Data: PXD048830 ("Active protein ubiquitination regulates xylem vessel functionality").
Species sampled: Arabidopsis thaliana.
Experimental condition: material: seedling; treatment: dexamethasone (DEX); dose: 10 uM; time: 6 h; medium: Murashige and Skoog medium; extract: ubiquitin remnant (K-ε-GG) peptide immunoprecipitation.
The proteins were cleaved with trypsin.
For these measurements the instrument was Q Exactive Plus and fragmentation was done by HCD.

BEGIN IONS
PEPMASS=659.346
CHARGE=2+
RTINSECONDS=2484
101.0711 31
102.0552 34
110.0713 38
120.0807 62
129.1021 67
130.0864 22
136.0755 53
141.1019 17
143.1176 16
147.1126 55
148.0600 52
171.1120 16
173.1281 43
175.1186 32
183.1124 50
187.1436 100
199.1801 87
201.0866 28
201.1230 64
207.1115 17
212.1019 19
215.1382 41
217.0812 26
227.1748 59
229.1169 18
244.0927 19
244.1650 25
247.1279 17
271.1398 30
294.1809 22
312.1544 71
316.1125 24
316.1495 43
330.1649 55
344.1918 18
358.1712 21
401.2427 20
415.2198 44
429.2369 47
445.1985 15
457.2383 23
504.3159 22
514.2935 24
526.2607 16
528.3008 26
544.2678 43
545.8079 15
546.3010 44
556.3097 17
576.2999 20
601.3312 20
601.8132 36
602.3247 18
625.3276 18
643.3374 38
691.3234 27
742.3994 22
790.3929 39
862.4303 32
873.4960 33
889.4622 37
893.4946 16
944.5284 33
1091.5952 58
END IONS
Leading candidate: ISEVVVDK[+114.0429]SVE - 99%
PTMs: a diglycine remnant of ubiquitin on K8; Formula: C56H96N14O22; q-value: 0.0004; Stretches of unproven order: I1-S2, K8-S9
Marked peaks: 102.0552 Imm-E; 148.0600 y1+; 173.1281 a2+; 183.1124 b2-H2O+; 201.1230 b2+; 229.1169 y2-H2O+; 247.1279 y2+; 312.1544 b3-H2O+; 316.1495 y3-H2O+; 330.1649 b3+; 415.2198 internal-SEVV; 429.2369 b4+; 457.2383 internal-VDK[+114.0429]; 528.3008 b5+; 544.2678 internal-VDK[+114.0429]S; 556.3097 internal-VVDK[+114.0429]; 576.2999 y4+; 691.3234 y5+; 742.3994 b7+; 790.3929 y6+; 889.4622 y7+